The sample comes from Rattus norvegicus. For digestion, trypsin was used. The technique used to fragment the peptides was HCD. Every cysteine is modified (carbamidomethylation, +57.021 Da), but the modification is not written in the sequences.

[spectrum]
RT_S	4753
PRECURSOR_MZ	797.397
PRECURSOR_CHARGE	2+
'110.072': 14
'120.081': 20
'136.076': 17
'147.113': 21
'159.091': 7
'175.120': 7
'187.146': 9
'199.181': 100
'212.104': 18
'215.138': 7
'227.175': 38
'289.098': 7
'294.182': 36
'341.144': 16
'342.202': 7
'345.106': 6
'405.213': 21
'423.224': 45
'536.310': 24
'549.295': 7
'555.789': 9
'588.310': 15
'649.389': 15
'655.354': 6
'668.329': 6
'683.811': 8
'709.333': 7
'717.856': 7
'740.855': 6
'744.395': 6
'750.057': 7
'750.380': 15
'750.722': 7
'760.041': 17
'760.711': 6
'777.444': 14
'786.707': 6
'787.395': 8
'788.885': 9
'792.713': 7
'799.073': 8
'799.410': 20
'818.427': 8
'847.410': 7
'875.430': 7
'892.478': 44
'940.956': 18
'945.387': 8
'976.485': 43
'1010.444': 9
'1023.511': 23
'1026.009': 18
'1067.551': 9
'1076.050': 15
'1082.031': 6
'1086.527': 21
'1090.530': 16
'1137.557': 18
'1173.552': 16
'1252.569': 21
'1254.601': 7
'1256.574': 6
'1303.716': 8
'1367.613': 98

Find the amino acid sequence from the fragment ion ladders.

With m/z 797.397 and charge 2+, the precursor has a neutral mass of 1592.779 Da.

y ladder, starting at 19.018 for water plus a proton, read from the C-terminus:
y1 147.113: +128.095 = K
y2 294.182: +147.069 = F
y3 423.224: +129.042 = E
y4 536.310: +113.086 = L/I
y5 649.389: +113.079 = L/I
y6 777.444: +128.055 = Q
y7 892.478: +115.034 = D
y8 1023.511: +131.033 = M
y9 1137.557: +114.046 = N
y10 1252.569: +115.012 = D
y11 1367.613: +115.044 = D
Whole peptide (MH+) minus the last y ion: 226.17 = tentatively L/I + L/I

b series, read from the N-terminus, starting from a proton (1.007):
b2 227.175: +226.168 = tentatively L/I + L/I
b3 342.202: +115.027 = D
b(n) 945.387: +603.185 = an unresolved gap

Partial sequence: [gap 226.168]DDNMDQLLEFK. Read L as L or I.

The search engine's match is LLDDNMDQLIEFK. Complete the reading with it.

Gap 226.168 -> LL (226.168)
Its calculated mass is 1592.776 Da, and the precursor gives 1592.779.

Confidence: 0.99
Assignments:
120.081: Imm-F
147.113: y1
199.181: a2
227.175: b2
294.182: y2
342.202: b3
345.106: DDN internal
405.213: y3-H2O
423.224: y3
536.310: y4
649.389: y5
740.855: y12 2+
777.444: y6
788.885: precursor-NH3 2+
892.478: y7
945.387: b8
1023.511: y8
1137.557: y9
1252.569: y10
1367.613: y11